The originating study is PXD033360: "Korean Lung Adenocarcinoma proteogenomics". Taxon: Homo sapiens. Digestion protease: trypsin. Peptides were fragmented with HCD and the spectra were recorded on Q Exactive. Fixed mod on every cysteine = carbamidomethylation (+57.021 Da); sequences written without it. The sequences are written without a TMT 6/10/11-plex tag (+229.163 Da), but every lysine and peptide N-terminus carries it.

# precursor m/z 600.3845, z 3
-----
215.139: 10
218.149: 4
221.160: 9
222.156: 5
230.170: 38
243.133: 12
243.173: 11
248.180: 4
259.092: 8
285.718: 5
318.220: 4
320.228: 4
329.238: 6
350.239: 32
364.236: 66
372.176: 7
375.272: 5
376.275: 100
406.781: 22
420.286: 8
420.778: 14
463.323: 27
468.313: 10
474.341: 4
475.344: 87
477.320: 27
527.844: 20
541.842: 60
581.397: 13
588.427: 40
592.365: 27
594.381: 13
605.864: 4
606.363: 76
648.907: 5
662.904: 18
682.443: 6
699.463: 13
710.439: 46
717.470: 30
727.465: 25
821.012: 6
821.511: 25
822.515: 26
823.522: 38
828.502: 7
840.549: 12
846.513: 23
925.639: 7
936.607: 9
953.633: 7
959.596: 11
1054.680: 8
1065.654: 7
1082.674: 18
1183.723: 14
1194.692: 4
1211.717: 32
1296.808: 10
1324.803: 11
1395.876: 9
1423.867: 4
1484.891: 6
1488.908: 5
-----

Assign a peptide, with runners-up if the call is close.
VRLEILEELVK (high)

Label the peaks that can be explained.
y1 (376.28) | y2 (475.34) | b8++ (606.36) | b4++ (364.24) | b7++ (541.84) | b4-NH3 (710.44) | y3 (588.43) | tag ion (230.17) | b5-NH3 (823.52) | b8 (1211.72) | y4 (717.47) | y8-H2O++ (592.37) | b6++ (477.32) | b4 (727.47) | y5 (846.51) | y7-H2O++ (527.84) | b9++ (662.90) | b7 (1082.67) | a8 (1183.72) | b5++ (420.78) | b3-NH3 (581.40) | precursor-H2O+++ (594.38) | y4-H2O (699.46) | b5 (840.55) | int LE (243.13) | b2++ (243.17) | y6 (959.60) | b9 (1324.80) | a9 (1296.81) | int LE-CO (215.14) | b2-NH3 (468.31) | b6-NH3 (936.61) | a10 (1395.88) | a7 (1054.68) | int EE (259.09) | b6 (953.63) | y5-H2O (828.50) | int LEE (372.18) | a6 (925.64) | b7-NH3 (1065.65) | b1 (329.24) | y9-H2O++ (648.91) | b8-NH3 (1194.69) | b10 (1423.87)

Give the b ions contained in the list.
b1, b2, b4, b5, b6, b7, b8, b9 and b10.